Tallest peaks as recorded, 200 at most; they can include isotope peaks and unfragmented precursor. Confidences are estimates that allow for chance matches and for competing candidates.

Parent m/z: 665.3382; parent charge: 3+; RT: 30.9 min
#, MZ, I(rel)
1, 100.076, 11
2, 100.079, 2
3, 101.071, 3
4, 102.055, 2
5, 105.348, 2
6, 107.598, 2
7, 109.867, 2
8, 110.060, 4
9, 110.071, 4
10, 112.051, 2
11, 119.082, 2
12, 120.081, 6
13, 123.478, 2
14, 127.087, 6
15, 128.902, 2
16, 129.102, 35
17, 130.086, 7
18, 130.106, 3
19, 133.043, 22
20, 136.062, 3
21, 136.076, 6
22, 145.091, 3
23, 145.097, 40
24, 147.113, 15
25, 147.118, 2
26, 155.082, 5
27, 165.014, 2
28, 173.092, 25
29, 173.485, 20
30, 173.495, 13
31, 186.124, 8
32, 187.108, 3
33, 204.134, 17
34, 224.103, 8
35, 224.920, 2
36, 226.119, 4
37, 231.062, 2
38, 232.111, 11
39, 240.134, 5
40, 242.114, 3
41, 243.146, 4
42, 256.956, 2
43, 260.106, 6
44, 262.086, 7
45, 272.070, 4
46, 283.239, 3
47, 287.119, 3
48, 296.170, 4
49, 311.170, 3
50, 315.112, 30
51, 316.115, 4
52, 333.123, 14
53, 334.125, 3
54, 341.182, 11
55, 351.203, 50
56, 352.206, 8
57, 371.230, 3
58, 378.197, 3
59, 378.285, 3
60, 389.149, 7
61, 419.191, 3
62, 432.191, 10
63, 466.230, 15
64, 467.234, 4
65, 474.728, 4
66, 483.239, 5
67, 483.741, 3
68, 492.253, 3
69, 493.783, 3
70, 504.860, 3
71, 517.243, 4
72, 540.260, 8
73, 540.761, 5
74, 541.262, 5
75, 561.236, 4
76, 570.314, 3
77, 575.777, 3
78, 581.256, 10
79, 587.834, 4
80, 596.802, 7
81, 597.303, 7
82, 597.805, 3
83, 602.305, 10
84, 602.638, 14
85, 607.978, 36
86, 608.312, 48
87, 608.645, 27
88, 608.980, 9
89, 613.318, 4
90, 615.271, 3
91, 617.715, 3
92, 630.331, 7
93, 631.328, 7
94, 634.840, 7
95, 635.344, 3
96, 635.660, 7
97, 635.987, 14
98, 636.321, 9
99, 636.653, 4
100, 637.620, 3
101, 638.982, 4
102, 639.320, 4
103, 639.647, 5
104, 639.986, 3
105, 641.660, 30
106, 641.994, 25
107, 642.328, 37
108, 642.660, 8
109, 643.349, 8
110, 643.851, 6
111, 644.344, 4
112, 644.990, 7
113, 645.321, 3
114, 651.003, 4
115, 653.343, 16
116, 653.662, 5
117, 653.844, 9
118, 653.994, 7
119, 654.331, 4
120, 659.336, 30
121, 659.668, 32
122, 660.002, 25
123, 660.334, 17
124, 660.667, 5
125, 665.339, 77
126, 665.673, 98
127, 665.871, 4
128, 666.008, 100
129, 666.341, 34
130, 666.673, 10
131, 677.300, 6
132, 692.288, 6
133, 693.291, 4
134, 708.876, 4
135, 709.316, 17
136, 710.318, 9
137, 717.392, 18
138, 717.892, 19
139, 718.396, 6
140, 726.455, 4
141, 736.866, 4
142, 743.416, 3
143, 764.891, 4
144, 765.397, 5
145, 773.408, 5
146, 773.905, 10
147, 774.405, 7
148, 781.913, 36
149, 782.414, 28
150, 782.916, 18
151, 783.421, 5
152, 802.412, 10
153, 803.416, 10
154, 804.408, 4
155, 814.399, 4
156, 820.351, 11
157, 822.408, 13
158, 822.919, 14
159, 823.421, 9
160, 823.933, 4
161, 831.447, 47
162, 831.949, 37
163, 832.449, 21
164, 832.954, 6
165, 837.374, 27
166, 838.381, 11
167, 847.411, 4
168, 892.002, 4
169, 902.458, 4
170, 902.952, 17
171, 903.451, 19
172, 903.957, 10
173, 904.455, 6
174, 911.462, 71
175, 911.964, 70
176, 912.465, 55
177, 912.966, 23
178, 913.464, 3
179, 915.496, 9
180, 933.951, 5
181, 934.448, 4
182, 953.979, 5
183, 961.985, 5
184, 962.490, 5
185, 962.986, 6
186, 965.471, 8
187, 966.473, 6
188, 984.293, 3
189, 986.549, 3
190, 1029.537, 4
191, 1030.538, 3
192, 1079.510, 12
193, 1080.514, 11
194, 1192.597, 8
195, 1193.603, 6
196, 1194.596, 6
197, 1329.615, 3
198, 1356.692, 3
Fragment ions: y1 147.11 | y2 204.13 | y3 351.20 | y4 466.23 | y5 581.26 | y6 709.32 | y7 837.37 | y7^2 419.19 | y8 965.47 | y8^2 483.24 | y9 1079.51 | y9^2 540.26 | y10 1192.60 | y10^2 596.80 | y11^2 653.34 | y12^2 717.39 | y13^2 781.91 | y14^2 831.45 | y15^2 911.46 | y15^3 607.98 | y16^2 961.99 | y16^3 641.66 | b2 173.09 | b3 333.12 | b4 432.19 | b5 561.24 | b7 802.41 | b8 915.50 | b9 1029.54 | b11^2 643.35 | b13^2 764.89 | b14^2 822.41 | y1-18 129.10 | y1-17 130.09 | y2-18 186.12 | y2-17 187.11 | y6-17 692.29 | y7-17 820.35 | y8-17^2 474.73 | y11-18^2 644.34 | y12-17^2 708.88 | y15-18^2 902.46 | y15-17^2 902.95 | b2-18 155.08 | b3-18 315.11 | b10-18^2 570.31 | b11-17^2 634.84 | a2 145.10 | p-18^3 659.34 | p^3 665.34 | DD internal 231.06 | C[+57.0215]V-28 internal 232.11 | NK internal 243.15 | C[+57.0215]V internal 260.11 | TC[+57.0215] internal 262.09 | EKI internal 371.23 | C[+57.0215]VE internal 389.15 | C[+57.0215]VEK internal 517.24 | imm(Q) 101.07 | imm(E) 102.06 | imm(F) 120.08 | imm(C(cam)) 133.04 | y1-18 isotope 130.11 | b3-18 isotope 316.12 | b3 isotope 334.13 | y3 isotope 352.21 | y4 isotope 467.23 | y8^2 isotope 483.74 | y9^2 isotope 540.76 | y9^2 2nd isotope 541.26 | y10^2 isotope 597.30 | y10^2 2nd isotope 597.81 | y15^3 isotope 608.31 | y15^3 2nd isotope 608.65 | y15^3 3rd isotope 608.98 | b11-17^2 isotope 635.34 | y16^3 isotope 641.99 | y16^3 2nd isotope 642.33 | y16^3 3rd isotope 642.66 | b11^2 isotope 643.85 | y11^2 isotope 653.84 | p-18^3 isotope 659.67 | p-18^3 2nd isotope 660.00 | p-18^3 3rd isotope 660.33 | p^3 isotope 665.67 | p^3 2nd isotope 666.01 | p^3 3rd isotope 666.34 | y6-17 isotope 693.29 | y6 isotope 710.32 | y12^2 isotope 717.89 | y12^2 2nd isotope 718.40 | b13^2 isotope 765.40 | y13^2 isotope 782.41 | y13^2 2nd isotope 782.92 | y13^2 3rd isotope 783.42 | b7 isotope 803.42 | y14^2 isotope 831.95 | y14^2 2nd isotope 832.45 | y14^2 3rd isotope 832.95 | y7 isotope 838.38 | y15-17^2 isotope 903.45 | y15-17^2 2nd isotope 903.96 | y15-17^2 3rd isotope 904.46 | y15^2 isotope 911.96 | y15^2 2nd isotope 912.47 | y15^2 3rd isotope 912.97 | y16^2 isotope 962.49 | y16^2 2nd isotope 962.99 | y8 isotope 966.47 | b9 isotope 1030.54 | y9 isotope 1080.51 | y10 isotope 1193.60 | y10 2nd isotope 1194.60
Candidate peptides: {"ATC[+57.0215]VEKILNKQQDDFGK": "99%"}
Elemental formula: C85H140N24O29S
Precursor error: -0.6 ppm
Cleavages seen: 16 of 16
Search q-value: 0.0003
Protein match: Serotransferrin (TF, Q29443)
Protein positions: 620-636
Taxon: Bos taurus
Neutral mass: 1992.993 Da
Residues the ladder does not order: none

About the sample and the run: The sample is from Homo sapiens. Experimental condition: strain: SH-SY5Y; material: conditioned culture medium (secretome); genotype: wild type; medium: serum-free RPMI. The protein sample was treated with trypsin for digestion. Acquired on Orbitrap Fusion with HCD.